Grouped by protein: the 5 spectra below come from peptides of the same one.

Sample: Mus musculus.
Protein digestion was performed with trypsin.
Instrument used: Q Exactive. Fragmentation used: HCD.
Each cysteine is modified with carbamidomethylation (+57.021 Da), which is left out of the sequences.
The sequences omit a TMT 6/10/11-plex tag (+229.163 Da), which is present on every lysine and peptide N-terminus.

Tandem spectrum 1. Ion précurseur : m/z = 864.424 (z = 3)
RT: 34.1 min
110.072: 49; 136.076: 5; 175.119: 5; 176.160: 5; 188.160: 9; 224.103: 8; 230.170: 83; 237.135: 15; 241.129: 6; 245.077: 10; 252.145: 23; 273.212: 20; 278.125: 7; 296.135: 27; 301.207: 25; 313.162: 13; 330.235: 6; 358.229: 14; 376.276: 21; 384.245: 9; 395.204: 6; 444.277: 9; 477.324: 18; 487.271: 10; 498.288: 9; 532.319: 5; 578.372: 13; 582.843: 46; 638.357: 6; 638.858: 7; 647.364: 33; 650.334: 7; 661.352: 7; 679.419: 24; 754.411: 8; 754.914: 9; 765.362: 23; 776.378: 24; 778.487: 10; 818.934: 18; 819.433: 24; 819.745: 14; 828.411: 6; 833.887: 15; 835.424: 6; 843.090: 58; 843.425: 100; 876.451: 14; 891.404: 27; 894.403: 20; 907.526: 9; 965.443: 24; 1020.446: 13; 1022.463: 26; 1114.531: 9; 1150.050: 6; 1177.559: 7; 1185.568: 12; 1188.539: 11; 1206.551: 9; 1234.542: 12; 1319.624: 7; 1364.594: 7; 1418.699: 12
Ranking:
1. AM[Oxidation]NYDDEVDETREVTTTK (99%)
Fragment matches: 843.425 = prec-CH4SO+++ isotope, 230.170 = whole tag, 843.090 = prec-CH4SO+++, 582.843 = y8++, 647.364 = y9++, 891.404 = b6-CH4SO+, 301.207 = b1+, 819.433 = y12++ isotope, 679.419 = y4+, 776.378 = b5-CH4SO+, 376.276 = y1+, 273.212 = a1+, 477.324 = y2+, 818.934 = y12++, 876.451 = y13++, 1020.446 = b7-CH4SO+, 578.372 = y3+, 1234.542 = b9-CH4SO+, 778.487 = y5+, 384.245 = b2-CH4SO+, 907.526 = y6+, 754.914 = y11++ isotope, 498.288 = b3-CH4SO+, 754.411 = y11++, 661.352 = b4-CH4SO+, 638.858 = y9-H2O++ isotope, 638.357 = y9-H2O++, 532.319 = y7++, 136.076 = imm(Y)

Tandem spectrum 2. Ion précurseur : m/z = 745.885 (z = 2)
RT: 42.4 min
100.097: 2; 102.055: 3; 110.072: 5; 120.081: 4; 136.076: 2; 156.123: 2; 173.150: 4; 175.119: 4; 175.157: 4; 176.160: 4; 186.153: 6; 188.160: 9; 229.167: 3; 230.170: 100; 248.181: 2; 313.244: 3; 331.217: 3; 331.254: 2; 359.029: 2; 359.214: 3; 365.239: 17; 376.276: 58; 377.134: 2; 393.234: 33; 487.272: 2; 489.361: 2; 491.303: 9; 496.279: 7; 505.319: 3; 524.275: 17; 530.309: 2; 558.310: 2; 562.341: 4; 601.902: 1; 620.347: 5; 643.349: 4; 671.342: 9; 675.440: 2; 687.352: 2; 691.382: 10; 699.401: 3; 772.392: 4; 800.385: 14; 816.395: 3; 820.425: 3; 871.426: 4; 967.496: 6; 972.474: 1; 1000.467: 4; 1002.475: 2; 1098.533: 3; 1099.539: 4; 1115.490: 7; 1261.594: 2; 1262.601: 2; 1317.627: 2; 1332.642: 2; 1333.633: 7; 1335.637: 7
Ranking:
1. YMFEAEDK (99%)
Fragment matches: 230.170 = whole tag, 376.276 = y1+, 393.234 = b1+, 524.275 = b2+, 365.239 = a1+, 800.385 = b4+, 691.382 = y4+, 491.303 = y2+, 671.342 = b3+, 1115.490 = b7+, 496.279 = a2+, 967.496 = y6+, 620.347 = y3+, 643.349 = a3+, 871.426 = b5+, 120.081 = imm(F), 1000.467 = b6+, 772.392 = a4+, 1099.539 = y7+ isotope, 1098.533 = y7+, 820.425 = y5+, 102.055 = imm(E), 136.076 = imm(Y), 972.474 = a6+

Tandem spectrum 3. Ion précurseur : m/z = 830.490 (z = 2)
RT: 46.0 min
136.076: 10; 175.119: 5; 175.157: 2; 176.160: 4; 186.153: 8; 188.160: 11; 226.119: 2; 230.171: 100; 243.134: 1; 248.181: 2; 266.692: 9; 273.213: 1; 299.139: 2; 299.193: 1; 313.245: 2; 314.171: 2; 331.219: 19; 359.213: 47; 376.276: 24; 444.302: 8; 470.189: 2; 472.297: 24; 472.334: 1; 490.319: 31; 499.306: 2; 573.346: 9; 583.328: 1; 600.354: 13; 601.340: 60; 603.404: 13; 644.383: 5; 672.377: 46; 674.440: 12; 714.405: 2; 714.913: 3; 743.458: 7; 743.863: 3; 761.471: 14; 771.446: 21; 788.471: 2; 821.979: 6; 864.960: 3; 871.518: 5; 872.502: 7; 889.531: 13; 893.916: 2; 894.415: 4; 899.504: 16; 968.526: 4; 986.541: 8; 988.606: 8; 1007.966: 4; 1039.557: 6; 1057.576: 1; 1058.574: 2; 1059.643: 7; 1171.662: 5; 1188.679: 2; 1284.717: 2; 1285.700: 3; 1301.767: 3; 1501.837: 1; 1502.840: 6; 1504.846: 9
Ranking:
1. ELEAVQSAINK (99%)
Fragment matches: 230.171 = whole tag, 601.340 = b3+, 359.213 = b1+, 672.377 = b4+, 490.319 = y2+, 376.276 = y1+, 472.297 = b2+, 771.446 = b5+, 331.219 = a1+, 899.504 = b6+, 761.471 = y5+, 603.404 = y3+, 889.531 = y6+, 674.440 = y4+, 573.346 = a3+, 988.606 = y7+, 986.541 = b7+, 444.302 = a2+, 1059.643 = y8+, 743.458 = y5-H2O+, 872.502 = y6-NH3+, 1039.557 = b8-H2O+, 821.979 = prec-NH3++, 644.383 = a4+, 871.518 = y6-H2O+, 1171.662 = y9-NH3+, 968.526 = b7-H2O+, 1301.767 = y10+, 1188.679 = y9+, 314.171 = internal-LEA, 583.328 = b3-H2O+, 1057.576 = b8+, 243.134 = internal-LE

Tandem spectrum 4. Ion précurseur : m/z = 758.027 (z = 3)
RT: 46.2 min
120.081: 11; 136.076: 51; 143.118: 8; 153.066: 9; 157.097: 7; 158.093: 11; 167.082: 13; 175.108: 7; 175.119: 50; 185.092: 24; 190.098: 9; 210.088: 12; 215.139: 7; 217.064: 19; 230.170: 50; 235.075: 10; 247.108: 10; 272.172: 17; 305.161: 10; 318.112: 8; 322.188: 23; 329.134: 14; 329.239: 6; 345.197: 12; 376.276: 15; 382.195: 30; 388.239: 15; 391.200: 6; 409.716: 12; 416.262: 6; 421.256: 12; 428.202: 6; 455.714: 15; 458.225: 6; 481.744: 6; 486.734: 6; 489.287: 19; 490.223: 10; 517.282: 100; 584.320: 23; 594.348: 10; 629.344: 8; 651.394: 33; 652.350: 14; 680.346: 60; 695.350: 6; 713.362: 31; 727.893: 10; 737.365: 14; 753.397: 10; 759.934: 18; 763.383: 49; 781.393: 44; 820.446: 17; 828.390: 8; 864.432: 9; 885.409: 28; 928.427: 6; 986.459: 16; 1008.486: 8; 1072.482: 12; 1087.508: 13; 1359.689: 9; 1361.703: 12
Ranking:
1. GTEYTM[Oxidation]SGLTTGDEYVFR (99%)
Fragment matches: 517.282 = b3+, 680.346 = b4+, 136.076 = imm(Y), 175.119 = y1+, 230.170 = whole tag, 763.383 = b5-H2O+, 781.393 = b5+, 713.362 = y5+, 885.409 = y7+, 322.188 = y2+, 584.320 = y4+, 217.064 = internal-M[Oxidation]S-H2O, 489.287 = a3+, 986.459 = y8+, 388.239 = b2+, 652.350 = a4+, 1087.508 = y9+, 1072.482 = b8+, 421.256 = y3+, 158.093 = y1-NH3+, 120.081 = imm(F), 235.075 = internal-M[Oxidation]S, 305.161 = y2-NH3+, 753.397 = a5+, 864.432 = b6-CH4SO+, 1008.486 = b8-CH4SO+, 828.390 = y6+, 215.139 = internal-LT, 928.427 = b6+, 695.350 = y5-H2O+

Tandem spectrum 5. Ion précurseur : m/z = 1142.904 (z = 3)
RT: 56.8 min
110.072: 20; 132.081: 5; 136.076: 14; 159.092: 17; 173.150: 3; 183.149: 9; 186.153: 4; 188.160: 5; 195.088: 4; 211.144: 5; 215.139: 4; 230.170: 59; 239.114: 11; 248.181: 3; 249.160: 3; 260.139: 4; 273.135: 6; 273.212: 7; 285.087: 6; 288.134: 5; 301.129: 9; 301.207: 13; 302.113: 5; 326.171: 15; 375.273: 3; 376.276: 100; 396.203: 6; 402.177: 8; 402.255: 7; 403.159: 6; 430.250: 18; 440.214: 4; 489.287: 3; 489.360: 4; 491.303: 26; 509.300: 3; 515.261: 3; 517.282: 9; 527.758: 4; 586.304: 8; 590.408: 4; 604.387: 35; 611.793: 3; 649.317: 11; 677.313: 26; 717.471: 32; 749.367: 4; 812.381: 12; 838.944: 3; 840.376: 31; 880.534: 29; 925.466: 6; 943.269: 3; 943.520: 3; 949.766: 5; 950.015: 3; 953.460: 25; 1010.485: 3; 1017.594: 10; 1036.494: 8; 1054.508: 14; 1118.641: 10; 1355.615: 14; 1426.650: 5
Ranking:
1. AESCYLTWDAPLDNGGSEITHYIIDK (99%)
Fragment matches: 376.276 = y1+, 230.170 = whole tag, 604.387 = y3+, 717.471 = y4+, 840.376 = b5+, 880.534 = y5+, 491.303 = y2+, 677.313 = b4+, 953.460 = b6+, 110.072 = imm(H), 430.250 = b2+, 159.092 = imm(W), 326.171 = internal-PLD, 1355.615 = b9+, 136.076 = imm(Y), 1054.508 = b7+, 301.207 = b1+, 812.381 = a5+, 649.317 = a4+, 239.114 = internal-TH, 1017.594 = y6+, 1118.641 = y7+, 517.282 = b3+, 183.149 = internal-PL-CO, 301.129 = internal-HY, 402.177 = internal-THY, 1036.494 = b7-H2O+, 273.212 = a1+, 402.255 = a2+, 403.159 = internal-TWD, 273.135 = internal-HY-CO, 925.466 = a6+, 302.113 = internal-WD, 1426.650 = b10+, 211.144 = internal-PL, 288.134 = internal-TW, 215.139 = internal-LT, 440.214 = internal-PLDN, 260.139 = internal-TW-CO, 489.287 = a3+, 515.261 = internal-ITHY, 509.300 = y6++

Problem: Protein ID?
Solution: Titin (Ttn, A2ASS6).